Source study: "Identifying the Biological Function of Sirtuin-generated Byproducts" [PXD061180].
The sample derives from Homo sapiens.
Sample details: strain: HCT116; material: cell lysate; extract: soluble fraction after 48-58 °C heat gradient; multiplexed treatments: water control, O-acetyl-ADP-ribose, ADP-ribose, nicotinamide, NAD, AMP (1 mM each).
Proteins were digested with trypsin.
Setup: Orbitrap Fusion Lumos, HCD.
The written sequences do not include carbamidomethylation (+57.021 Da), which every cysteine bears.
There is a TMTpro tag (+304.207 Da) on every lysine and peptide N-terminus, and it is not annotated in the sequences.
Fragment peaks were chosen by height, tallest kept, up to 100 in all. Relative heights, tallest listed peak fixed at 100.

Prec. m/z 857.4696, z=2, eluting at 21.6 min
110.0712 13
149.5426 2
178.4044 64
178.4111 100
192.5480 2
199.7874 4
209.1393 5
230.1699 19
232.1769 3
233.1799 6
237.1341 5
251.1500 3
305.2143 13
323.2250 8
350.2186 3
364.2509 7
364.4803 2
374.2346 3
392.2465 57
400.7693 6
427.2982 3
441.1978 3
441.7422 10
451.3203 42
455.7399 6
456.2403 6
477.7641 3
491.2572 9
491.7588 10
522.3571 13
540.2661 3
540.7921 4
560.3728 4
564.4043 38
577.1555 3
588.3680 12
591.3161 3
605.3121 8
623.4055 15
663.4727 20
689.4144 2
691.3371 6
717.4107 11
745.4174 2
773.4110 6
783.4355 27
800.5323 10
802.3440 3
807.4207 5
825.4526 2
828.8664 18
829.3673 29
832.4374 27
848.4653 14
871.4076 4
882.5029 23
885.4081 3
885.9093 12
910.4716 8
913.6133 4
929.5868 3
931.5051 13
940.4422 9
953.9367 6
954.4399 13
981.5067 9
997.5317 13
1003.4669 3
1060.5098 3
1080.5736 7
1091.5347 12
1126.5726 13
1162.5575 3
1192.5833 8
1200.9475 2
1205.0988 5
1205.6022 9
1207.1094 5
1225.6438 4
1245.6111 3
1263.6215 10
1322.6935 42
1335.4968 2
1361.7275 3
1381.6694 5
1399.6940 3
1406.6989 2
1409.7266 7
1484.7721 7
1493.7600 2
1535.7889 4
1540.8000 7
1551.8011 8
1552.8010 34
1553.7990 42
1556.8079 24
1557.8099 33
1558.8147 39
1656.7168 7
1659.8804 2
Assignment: SPVEDVCTAK
Conf.: 99%
Modified residues: only the fixed ones
Calculated monoisotopic mass: 1712.9264 Da
Precursor mass error: -1.0 ppm
Intensity explained: 33%
Bonds covered: 9 of 9
From protein: Antithrombin-III (SERPINC1, P41361)
Taxon: Bos taurus
Precursor neutral mass: 1712.925 Da
Order not shown by the fragments: none
Ion assignments: 451.3203 -> y1 | 522.3571 -> y2 | 623.4055 -> y3 | 783.4355 -> y4 | 882.5029 -> y5 | 997.5317 -> y6 | 1126.5726 -> y7 | 1225.6438 -> y8 | 1322.6935 -> y9 | 392.2465 -> b1 | 588.3680 -> b3 | 717.4107 -> b4 | 832.4374 -> b5 | 931.5051 -> b6 | 1091.5347 -> b7 | 1192.5833 -> b8 | 1263.6215 -> b9 | 1245.6111 -> b9-H2O | 364.2509 -> a1 | 560.3728 -> a3 | 689.4144 -> a4 | 848.4653 -> precursor-H2O++ | 441.1978 -> int. PVED | 540.2661 -> int. PVEDV | 305.2143 -> tag ion